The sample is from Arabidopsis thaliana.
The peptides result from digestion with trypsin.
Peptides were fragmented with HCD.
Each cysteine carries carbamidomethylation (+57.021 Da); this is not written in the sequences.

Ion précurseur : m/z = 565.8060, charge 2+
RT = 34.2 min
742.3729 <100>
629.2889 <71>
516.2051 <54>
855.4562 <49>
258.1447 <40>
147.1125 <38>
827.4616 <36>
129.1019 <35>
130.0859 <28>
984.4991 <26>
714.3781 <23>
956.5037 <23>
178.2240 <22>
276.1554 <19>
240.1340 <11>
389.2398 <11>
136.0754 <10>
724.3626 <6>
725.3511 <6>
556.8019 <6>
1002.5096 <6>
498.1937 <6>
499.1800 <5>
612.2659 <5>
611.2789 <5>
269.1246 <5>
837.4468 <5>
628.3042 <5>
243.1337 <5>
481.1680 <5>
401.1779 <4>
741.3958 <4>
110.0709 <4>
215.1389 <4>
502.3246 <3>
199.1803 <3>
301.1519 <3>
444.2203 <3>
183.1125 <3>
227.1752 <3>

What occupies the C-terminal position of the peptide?
K = lysine.

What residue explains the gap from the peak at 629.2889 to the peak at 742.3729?
For a gap of 113.0840, the match is leucine or isoleucine (L/I), with residue mass 113.0841.

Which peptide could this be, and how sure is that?
* ERDDILLEK: 99%

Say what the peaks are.
ion	m/z
y1	147.1125
y2	276.1554
y3	389.2398
y4	502.3246
b3	401.1779
b4	516.2051
b5	629.2889
b6	742.3729
b7	855.4562
b8	984.4991
y1-H2O	129.1019
y1-NH3	130.0859
y2-H2O	258.1447
b2-NH3	269.1246
b4-H2O	498.1937
b4-NH3	499.1800
b5-H2O	611.2789
b5-NH3	612.2659
b6-H2O	724.3626
b6-NH3	725.3511
b7-H2O	837.4468
a6	714.3781
a7	827.4616
a8	956.5037
prec-H2O^2	556.8019
int(IL-CO)	199.1803
int(LE-CO)	215.1389
int(IL)	227.1752
int(LE)	243.1337

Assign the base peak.
The identity of the m/z 742.3729 peak is b6: the first 6 residues (ERDDIL), charge 1+.

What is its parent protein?
S5 DRBM domain-containing protein (At1g64880, A0A178WD24), residues 297 to 305; it is shared, with other genes numbering 2.

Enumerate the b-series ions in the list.
b3, b4, b5, b6, b7 and b8.

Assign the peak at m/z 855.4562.
m/z 855.4562 is identified as b7, representing the first 7 residues (ERDDILL), charge 1+.